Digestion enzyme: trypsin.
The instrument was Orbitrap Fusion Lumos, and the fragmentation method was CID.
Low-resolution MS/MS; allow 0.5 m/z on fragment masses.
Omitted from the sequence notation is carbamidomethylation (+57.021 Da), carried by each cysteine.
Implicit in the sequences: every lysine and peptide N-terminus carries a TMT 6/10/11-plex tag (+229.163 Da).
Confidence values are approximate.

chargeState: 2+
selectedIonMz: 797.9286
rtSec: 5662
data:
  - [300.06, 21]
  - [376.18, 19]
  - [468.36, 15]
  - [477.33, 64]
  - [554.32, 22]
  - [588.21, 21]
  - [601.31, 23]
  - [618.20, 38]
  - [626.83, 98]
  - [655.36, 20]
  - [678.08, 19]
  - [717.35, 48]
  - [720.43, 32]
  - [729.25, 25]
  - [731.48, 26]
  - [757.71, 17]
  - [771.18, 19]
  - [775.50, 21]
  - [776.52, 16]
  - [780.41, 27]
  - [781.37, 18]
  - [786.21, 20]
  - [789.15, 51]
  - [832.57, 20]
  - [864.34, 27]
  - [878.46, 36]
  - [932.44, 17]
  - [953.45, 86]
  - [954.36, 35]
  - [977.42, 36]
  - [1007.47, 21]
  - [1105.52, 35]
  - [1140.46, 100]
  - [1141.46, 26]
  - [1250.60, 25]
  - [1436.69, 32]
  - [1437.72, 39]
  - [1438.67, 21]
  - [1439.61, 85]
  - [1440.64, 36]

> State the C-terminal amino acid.
K, that is, lysine.

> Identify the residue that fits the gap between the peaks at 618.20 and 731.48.
The distance between the peaks is 113.28, which fits the residue mass of leucine or isoleucine (L/I), 113.08.

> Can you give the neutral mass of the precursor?
First m/z − 1.00728, then × 2: 1593.843 Da.

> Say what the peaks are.
- y1 +K, 376.18
- y3 +QN, 618.20
- y4 +L, 731.48
- y5 +F, 878.46
- y6 +E, 1007.47
- y8 +NE, 1250.60
- b3 +DNE, 588.21
- b4 +E, 717.35
- b5 +F, 864.34
- b6 +L, 977.42
- b7 +Q, 1105.52
- y3-NH3, 601.31
- precursor-H2O(2+), 789.15

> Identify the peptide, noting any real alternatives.
DNEEFLQNK - 0.99

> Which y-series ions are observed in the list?
y1, y3, y4, y5, y6 and y8.

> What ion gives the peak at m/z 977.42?
At m/z 977.42: b6, corresponding to the first 6 residues (DNEEFL), charge 1+.

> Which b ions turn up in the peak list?
b3, b4, b5, b6 and b7.

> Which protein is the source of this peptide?
ESF1 homolog (Esf1, Q3V1V3), residues 160 to 168.